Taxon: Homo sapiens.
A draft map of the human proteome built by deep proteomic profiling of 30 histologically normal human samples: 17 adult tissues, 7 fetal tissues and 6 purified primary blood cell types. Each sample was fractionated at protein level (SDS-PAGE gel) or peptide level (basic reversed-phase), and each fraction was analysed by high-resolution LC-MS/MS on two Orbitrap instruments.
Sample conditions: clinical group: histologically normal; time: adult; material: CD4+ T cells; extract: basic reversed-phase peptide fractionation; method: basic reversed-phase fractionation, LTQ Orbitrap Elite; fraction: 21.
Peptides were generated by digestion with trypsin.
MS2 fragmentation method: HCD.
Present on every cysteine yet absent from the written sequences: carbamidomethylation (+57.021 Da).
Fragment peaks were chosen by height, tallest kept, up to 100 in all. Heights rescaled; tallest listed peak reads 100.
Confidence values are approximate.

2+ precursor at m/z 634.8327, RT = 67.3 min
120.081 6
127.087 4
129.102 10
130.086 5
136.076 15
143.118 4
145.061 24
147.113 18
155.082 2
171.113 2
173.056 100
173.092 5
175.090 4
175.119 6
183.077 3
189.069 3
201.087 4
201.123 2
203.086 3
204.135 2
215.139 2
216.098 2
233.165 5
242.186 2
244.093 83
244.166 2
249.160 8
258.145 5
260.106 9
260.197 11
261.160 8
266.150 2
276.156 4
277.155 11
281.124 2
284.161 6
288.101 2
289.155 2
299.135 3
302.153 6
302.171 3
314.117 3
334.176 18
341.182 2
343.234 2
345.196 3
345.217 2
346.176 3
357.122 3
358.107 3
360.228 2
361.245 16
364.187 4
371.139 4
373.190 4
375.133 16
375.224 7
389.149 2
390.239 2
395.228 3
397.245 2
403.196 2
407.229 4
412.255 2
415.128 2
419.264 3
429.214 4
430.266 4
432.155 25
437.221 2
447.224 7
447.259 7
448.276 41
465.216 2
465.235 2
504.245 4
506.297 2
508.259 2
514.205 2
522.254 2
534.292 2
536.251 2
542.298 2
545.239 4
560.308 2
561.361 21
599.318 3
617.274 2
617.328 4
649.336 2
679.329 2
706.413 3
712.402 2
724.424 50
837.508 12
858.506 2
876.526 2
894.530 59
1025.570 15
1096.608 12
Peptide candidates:
1. [Carbamyl]-EAMGIYISTLK 0.99
Modified residues: carbamylation on the N-terminus | Molecular formula: C56H93N13O18S | Theoretical neutral mass: 1267.6482 Da | Intensity explained: 80% | Organism: Homo sapiens | Observed mass: 1267.651 Da
Peak assignments:
* 173.056 = b1
* 244.093 = b2
* 894.530 = y8
* 724.424 = y6
* 448.276 = y4
* 432.155 = b4
* 145.061 = a1
* 561.361 = y5
* 334.176 = int GIY
* 147.113 = y1
* 361.245 = y3
* 375.133 = b3
* 136.076 = imm Y
* 1025.570 = y9
* 1096.608 = y10
* 837.508 = y7
* 260.197 = y2
* 277.155 = int IY
* 129.102 = y1-H2O
* 260.106 = int AMG
* 249.160 = int IY-CO
* 447.259 = int GIYI
* 302.153 = int MGI
* 284.161 = int IST-H2O
* 130.086 = y1-NH3
* 175.090 = int AM-CO
* 545.239 = b5
* 143.118 = int GI-CO
* 430.266 = y4-H2O
* 373.190 = int AMGI
* 364.187 = int YIS
* 189.069 = int MG
* 302.171 = int IST
* 357.122 = b3-H2O
* 706.413 = y6-H2O
* 346.176 = int YIS-H2O
* 203.086 = int AM
* 876.526 = y8-H2O
* 171.113 = int GI
* 465.235 = int YIST
* 465.216 = int MGIY
* 216.098 = a2
* 215.139 = int TL
* 242.186 = y2-H2O
* 390.239 = int IYI
* 343.234 = y3-H2O
* 201.123 = int IS